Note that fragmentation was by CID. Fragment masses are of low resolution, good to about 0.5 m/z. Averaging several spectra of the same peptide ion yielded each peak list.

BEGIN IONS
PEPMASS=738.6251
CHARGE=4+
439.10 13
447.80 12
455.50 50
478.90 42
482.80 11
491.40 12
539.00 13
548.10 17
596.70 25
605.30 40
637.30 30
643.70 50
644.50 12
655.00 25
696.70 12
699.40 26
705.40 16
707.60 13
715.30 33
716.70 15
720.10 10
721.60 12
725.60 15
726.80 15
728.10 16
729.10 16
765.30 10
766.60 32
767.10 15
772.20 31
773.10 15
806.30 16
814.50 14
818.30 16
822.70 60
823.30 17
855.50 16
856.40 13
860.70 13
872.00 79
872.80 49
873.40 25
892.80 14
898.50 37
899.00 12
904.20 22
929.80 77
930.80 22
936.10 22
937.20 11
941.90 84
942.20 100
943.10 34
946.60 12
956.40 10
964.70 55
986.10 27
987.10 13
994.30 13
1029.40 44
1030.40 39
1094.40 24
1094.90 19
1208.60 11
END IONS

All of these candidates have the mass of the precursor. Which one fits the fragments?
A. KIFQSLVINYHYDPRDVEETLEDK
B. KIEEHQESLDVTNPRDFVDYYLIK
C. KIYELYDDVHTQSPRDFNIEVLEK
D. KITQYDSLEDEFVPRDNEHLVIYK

Which one? B, KIEEHQESLDVTNPRDFVDYYLIK. Matches among the b and y ions: 11 for A, 27 for B, 9 for C and 7 for D.

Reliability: secure
Matched peaks:
447.80: b7^2+
491.40: b8^2+
605.30: b10^2+
637.30: b5
655.00: b11^2+
699.40: y5
705.40: b12^2+
765.30: b6
772.20: y12^2+
814.50: y6
818.30: y20^3+
822.70: y13^2+
872.00: y14^2+
929.80: y15^2+
942.20: y23^3+
946.60: b16^2+
986.10: y16^2+
1029.40: y17^2+
1094.40: b9 or y18^2+
1208.60: b20^2+